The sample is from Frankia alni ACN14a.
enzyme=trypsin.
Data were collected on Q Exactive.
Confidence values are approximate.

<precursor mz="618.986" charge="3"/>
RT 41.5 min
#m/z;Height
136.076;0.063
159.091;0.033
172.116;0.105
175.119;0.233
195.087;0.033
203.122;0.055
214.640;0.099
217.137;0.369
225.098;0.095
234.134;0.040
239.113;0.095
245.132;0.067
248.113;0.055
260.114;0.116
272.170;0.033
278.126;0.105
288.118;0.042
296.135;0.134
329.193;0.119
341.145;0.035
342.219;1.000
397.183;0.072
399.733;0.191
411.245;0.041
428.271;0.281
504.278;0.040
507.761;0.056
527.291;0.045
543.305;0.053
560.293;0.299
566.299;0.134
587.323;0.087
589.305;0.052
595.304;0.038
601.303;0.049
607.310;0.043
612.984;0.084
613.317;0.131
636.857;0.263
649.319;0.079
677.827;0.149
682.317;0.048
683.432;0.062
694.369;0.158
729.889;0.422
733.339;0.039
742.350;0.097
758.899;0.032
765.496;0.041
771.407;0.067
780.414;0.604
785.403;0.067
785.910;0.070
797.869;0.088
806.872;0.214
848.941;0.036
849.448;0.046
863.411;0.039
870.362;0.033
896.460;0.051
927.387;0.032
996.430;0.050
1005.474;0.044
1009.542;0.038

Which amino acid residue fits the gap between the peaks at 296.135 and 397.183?
The two peaks differ by 101.048; this matches threonine (T), residue mass 101.048.

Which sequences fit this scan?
{"ASHTADVFLDDVRVPGR": "99%"}

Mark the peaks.
  175.119 y1
  225.098 int SH
  239.113 int HT
  278.126 b3-H2O
  288.118 int TAD
  296.135 b3
  329.193 y3
  342.219 y6(2+)
  397.183 b4
  399.733 y7(2+)
  566.299 y15(3+)
  587.323 y10(2+)
  595.304 y16(3+)
  612.984 p-H2O(3+)
  613.317 p-NH3(3+)
  636.857 y11(2+)
  682.317 b7
  683.432 y6
  694.369 y12(2+)
  729.889 y13(2+)
  771.407 y14-H2O(2+)
  780.414 y14(2+)
  848.941 y15(2+)
  849.448 y15(2+) isotope
  896.460 y8-NH3
  1009.542 y9-NH3